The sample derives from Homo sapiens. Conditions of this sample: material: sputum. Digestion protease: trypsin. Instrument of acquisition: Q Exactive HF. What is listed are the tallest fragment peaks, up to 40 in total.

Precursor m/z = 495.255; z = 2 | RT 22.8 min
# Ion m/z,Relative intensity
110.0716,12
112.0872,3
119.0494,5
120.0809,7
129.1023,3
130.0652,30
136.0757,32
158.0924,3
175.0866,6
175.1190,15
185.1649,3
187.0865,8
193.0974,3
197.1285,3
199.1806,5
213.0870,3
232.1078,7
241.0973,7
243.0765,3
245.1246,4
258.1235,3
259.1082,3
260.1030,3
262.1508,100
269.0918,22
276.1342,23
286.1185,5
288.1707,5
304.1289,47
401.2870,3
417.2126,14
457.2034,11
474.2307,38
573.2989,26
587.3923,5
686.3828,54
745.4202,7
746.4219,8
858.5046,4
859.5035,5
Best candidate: TW(+15.99)LVPDSR, 0.75 / anything else, 0.25
Neutral mass: 988.495 Da
Peak annotations:
112.0872,immonium R-NH3
158.0924,y1-NH3
175.1190,y1
197.1285,VP internal
213.0870,PD internal
245.1246,y2-NH3
262.1508,y2
276.1342,a2
286.1185,b2-H2O
304.1289,b2
417.2126,b3
457.2034,y4-NH3
474.2307,y4
573.2989,y5
686.3828,y6